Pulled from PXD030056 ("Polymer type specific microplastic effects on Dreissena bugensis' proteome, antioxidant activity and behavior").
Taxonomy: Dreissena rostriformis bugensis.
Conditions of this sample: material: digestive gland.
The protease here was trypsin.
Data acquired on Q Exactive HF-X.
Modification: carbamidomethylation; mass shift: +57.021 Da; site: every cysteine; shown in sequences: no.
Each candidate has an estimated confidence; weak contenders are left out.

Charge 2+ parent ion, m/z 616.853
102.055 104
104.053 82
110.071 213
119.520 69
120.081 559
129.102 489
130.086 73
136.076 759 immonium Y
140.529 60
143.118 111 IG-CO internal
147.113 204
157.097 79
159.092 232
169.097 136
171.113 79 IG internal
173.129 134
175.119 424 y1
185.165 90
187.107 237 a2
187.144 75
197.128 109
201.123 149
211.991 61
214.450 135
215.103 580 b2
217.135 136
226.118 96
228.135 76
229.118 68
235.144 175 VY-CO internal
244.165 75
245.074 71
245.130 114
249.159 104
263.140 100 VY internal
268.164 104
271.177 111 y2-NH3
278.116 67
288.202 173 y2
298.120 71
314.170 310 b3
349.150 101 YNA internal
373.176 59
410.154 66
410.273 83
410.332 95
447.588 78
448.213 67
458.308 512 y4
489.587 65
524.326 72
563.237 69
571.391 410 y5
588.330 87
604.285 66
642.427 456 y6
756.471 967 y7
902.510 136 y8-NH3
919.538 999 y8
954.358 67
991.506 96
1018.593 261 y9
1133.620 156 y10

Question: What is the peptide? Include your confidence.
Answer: VDVYNAIGIIR
Reliability: 99%
Other possibilities: n/a

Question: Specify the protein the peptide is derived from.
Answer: glutamate carboxypeptidase II (DPMN_095600, A0A9D4L9N7, Dreissena polymorpha), residues 368 to 378.

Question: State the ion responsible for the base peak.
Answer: You are looking at y8 at m/z 919.538, which corresponds to the last 8 residues (YNAIGIIR), charge 1+.

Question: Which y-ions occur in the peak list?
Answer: y1, y2, y4, y5, y6, y7, y8, y9 and y10.

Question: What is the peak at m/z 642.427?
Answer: mz=642.427; ion=y6; description=the last 6 residues (AIGIIR), charge 1+